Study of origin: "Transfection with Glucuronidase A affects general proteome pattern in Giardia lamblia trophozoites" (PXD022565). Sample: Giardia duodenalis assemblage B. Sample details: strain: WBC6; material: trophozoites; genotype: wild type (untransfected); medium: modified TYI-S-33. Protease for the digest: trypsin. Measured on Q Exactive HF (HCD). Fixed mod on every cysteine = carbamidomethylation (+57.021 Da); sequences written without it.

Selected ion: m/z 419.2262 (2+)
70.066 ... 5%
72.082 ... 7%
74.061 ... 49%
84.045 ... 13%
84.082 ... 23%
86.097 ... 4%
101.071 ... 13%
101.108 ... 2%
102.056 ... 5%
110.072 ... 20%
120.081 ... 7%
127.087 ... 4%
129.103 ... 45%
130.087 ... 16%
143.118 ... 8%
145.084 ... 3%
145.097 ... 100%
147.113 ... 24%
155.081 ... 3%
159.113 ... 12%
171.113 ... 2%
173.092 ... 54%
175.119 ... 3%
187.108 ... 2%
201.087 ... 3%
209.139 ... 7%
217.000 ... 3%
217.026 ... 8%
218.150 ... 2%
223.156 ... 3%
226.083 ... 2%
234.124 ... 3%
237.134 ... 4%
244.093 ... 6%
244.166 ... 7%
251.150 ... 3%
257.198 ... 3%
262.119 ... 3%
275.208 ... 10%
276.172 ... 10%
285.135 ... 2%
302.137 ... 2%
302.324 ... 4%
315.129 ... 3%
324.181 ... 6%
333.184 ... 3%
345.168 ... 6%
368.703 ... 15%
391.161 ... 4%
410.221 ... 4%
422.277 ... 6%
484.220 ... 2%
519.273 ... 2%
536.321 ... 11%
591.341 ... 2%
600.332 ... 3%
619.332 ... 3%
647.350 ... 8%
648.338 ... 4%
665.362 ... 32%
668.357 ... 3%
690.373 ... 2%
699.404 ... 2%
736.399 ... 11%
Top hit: TAENFKK
Confidence: confident, 99%
Calculated monoisotopic mass: 836.4392 Da | Precursor mass error: -1.6 ppm | Matched intensity: 77% | Backbone bonds with an ion: 6 of 6 | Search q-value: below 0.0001 | Protein's organism: Giardia duodenalis | Measured neutral mass: 836.438 Da
Matched peaks: a1 (74.06), imm E-H2O (84.05), imm K-NH3 (84.08), imm K (101.11), imm E (102.06), imm F (120.08), y1-H2O (129.10), y1-NH3 (130.09), a2 (145.10), y1 (147.11), b2-H2O (155.08), b2 (173.09), int. AE (201.09), int. EN-H2O (226.08), int. NF-CO (234.12), int. EN (244.09), y2-H2O (257.20), int. NF (262.12), y2 (275.21), int. FK (276.17), b3 (302.14), int. AEN (315.13), y5-H2O++ (324.18), y5++ (333.18), y6++ (368.70), int. ENF (391.16), p-H2O++ (410.22), y3 (422.28), y4 (536.32), y5-H2O (647.35), y5-NH3 (648.34), y5 (665.36), y6 (736.40)